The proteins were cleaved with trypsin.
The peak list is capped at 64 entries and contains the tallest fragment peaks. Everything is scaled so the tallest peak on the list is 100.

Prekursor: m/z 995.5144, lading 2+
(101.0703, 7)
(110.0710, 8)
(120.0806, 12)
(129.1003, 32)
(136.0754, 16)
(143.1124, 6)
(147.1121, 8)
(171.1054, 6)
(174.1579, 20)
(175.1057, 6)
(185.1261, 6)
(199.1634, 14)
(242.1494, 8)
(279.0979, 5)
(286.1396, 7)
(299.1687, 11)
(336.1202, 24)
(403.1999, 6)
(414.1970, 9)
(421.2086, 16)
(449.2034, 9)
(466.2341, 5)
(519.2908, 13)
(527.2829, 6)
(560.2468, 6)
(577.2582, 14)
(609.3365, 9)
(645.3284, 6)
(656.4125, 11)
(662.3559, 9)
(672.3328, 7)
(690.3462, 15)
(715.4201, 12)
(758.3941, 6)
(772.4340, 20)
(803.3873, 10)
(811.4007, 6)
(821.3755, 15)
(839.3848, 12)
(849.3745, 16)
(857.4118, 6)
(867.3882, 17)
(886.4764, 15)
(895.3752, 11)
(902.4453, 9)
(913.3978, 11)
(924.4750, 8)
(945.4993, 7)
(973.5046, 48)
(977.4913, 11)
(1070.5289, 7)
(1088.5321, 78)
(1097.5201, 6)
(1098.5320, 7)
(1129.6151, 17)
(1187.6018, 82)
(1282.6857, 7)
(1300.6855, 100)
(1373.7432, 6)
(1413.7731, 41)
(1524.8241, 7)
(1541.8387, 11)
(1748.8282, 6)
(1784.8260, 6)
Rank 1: YDGLQILVDSNGPVGSTVR
Certainty: 99%
Close rivals: none found
Mods: none; Chemical formula: C86H140N24O30; Share of listed intensity explained: 61%; Bonds covered: 12 of 18; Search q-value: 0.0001; Stretches of unproven order: Y1-D2, P13-V14, G15-R19
Labelled peaks:
519.2908,y5
715.4201,y7
772.4340,y8
886.4764,y9
973.5046,y10
1088.5321,y11
1187.6018,y12
1300.6855,y13
1413.7731,y14
1541.8387,y15
279.0979,b2
336.1202,b3
449.2034,b4
577.2582,b5
690.3462,b6
1070.5289,y11-H2O
1282.6857,y13-H2O
1524.8241,y15-NH3
672.3328,b6-H2O
421.2086,a4
662.3559,a6
242.1494,int. LQ
286.1396,int. DGL
414.1970,int. DGLQ
101.0703,imm(Q)
136.0754,imm(Y)